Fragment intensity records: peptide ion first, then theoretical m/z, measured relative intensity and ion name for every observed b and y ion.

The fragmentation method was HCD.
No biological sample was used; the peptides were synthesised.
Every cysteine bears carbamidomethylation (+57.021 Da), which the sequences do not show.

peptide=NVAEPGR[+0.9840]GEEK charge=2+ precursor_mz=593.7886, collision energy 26
(147.113 : 10) [y1]
(214.119 : 900) [b2]
(276.155 : 20) [y2]
(285.156 : 360) [b3]
(387.193 : 170) [y7(2+)]
(414.198 : 310) [b4]
(451.714 : 10) [y8(2+)]
(462.219 : 110) [y4]
(487.233 : 20) [y9(2+)]
(536.767 : 20) [y10(2+)]
(676.326 : 30) [y6]
(773.379 : 1000) [y7]
(902.421 : 250) [y8]
(973.458 : 840) [y9]

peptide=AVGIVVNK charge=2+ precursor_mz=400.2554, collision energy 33
(147.113 : 204) [y1]
(171.113 : 755) [b2]
(228.134 : 204) [b3]
(261.156 : 1000) [y2]
(341.218 : 20) [b4]
(360.224 : 663) [y3]
(459.293 : 510) [y4]
(572.377 : 82) [y5]
(629.398 : 1000) [y6]
(728.466 : 41) [y7]

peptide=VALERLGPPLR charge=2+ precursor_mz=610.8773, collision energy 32
(171.113 : 270) [b2]
(175.119 : 1000) [y1]
(284.197 : 70) [b3]
(404.761 : 440) [y7(2+)]
(418.753 : 50) [b8(2+)]
(482.309 : 210) [y4]
(525.825 : 60) [y9(2+)]
(539.330 : 380) [y5]
(561.343 : 60) [y10(2+)]
(569.341 : 160) [b5]
(652.414 : 300) [y6]
(682.425 : 50) [b6]
(739.446 : 220) [b7]
(836.499 : 50) [b8]
(1046.636 : 400) [b10]

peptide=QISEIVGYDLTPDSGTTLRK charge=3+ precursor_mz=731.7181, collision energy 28
(147.113 : 10) [y1]
(242.150 : 150) [b2]
(329.182 : 10) [b3]
(381.727 : 60) [y7(2+)]
(458.225 : 50) [b4]
(487.767 : 490) [y9(2+)]
(517.346 : 20) [y4]
(538.291 : 110) [y10(2+)]
(571.309 : 40) [b5]
(594.833 : 70) [y11(2+)]
(652.346 : 160) [y12(2+)]
(670.377 : 30) [b6]
(675.415 : 40) [y6]
(727.398 : 20) [b7]
(733.878 : 80) [y13(2+)]
(762.389 : 540) [y14(2+)]
(811.923 : 570) [y15(2+)]
(868.465 : 190) [y16(2+)]
(877.474 : 70) [y8]
(932.986 : 50) [y17(2+)]
(974.527 : 1000) [y9]
(976.502 : 580) [y18(2+)]
(1005.489 : 70) [b9]
(1033.044 : 20) [y19(2+)]
(1075.574 : 180) [y10]
(1118.573 : 10) [b10]
(1188.658 : 50) [y11]
(1303.685 : 60) [y12]
(1523.770 : 40) [y14]

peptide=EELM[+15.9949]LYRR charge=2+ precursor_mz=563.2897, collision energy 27
(175.119 : 590) [y1]
(259.092 : 280) [b2]
(372.177 : 110) [b3]
(377.705 : 30) [y5(2+)]
(434.247 : 1000) [y6(2+)]
(494.283 : 40) [y3]
(498.768 : 530) [y7(2+)]
(607.367 : 50) [y4]
(951.460 : 240) [b7]

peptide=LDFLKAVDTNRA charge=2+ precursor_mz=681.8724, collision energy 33
(229.118 : 190) [b2]
(360.199 : 20) [y3]
(376.187 : 650) [b3]
(437.741 : 250) [y8(2+)]
(461.247 : 290) [y4]
(489.271 : 80) [b4]
(494.283 : 100) [y9(2+)]
(567.817 : 240) [y10(2+)]
(576.274 : 230) [y5]
(617.366 : 20) [b5]
(625.330 : 120) [y11(2+)]
(637.349 : 30) [b11(2+)]
(675.342 : 430) [y6]
(688.403 : 110) [b6]
(746.379 : 1000) [y7]
(787.471 : 40) [b7]
(874.474 : 560) [y8]
(902.498 : 50) [b8]
(987.558 : 130) [y9]
(1134.627 : 50) [y10]
(1249.654 : 20) [y11]